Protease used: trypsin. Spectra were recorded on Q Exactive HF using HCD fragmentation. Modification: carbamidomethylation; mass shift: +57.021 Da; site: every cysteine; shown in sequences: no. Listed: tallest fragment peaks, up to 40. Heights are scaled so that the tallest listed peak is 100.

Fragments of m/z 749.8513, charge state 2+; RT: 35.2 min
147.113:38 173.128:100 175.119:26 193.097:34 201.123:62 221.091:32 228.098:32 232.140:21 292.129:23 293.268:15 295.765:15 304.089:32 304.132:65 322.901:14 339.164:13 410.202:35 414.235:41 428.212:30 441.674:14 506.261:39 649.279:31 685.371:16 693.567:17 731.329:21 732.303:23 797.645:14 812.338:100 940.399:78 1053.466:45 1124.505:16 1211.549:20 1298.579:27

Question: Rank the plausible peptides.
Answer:
1. SLSSALQYCQEGR (99%)

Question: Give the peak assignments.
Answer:
173.128 → a2
175.119 → y1
201.123 → b2
232.140 → y2
292.129 → QY internal
428.212 → b5-H2O
649.279 → y5
812.338 → y6
940.399 → y7
1053.466 → y8
1124.505 → y9
1211.549 → y10
1298.579 → y11

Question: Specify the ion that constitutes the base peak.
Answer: m/z 812.338 is due to y6, that is, the last 6 residues (YCQEGR), charge 1+.